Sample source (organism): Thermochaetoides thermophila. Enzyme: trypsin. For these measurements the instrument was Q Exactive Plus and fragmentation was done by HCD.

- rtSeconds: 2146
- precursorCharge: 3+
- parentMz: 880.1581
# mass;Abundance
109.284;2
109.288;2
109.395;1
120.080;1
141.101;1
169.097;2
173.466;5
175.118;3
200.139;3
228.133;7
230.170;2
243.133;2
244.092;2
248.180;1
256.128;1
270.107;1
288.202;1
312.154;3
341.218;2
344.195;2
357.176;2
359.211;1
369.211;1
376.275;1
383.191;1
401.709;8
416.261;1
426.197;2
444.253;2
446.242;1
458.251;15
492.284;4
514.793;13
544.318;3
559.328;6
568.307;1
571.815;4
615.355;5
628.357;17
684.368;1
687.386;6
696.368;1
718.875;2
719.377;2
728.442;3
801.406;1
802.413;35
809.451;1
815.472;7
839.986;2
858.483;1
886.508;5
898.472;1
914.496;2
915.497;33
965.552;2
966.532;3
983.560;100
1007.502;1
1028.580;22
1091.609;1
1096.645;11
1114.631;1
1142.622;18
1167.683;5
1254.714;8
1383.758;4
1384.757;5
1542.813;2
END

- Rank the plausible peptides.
  [TMT6plex]-ESIQDLLNLESALPASLAQQIR (confidence 0.99)

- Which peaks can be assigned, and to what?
  141.101 PA-CO internal, 169.097 PA internal, 175.118 y1, 200.139 LN-CO internal, 228.133 LN internal, 230.170 intact tag, 243.133 LE internal, 244.092 QD internal, 256.128 PAS internal, 288.202 y2, 341.218 LLN internal, 357.176 IQD internal, 359.211 b1, 369.211 SALP internal, 416.261 y3, 446.242 b2, 492.284 y9++, 544.318 y4, 559.328 b3, 568.307 PASLAQ internal, 615.355 y5, 687.386 b4, 728.442 y6, 802.413 b5, 815.472 y7, 886.508 y8, 898.472 b6-NH3, 915.497 b6, 965.552 y9-H2O, 966.532 y9-NH3, 983.560 y9, 1028.580 b7, 1096.645 y10, 1114.631 a8, 1142.622 b8, 1167.683 y11, 1254.714 y12, 1383.758 y13, 1384.757 b10, 1542.813 b12

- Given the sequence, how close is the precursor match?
  By calculation the m/z is 880.1586, which means an error of -0.6 ppm.

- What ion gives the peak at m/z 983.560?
  The signal at m/z 983.560 corresponds to y9, namely the last 9 residues (PASLAQQIR), charge 1+.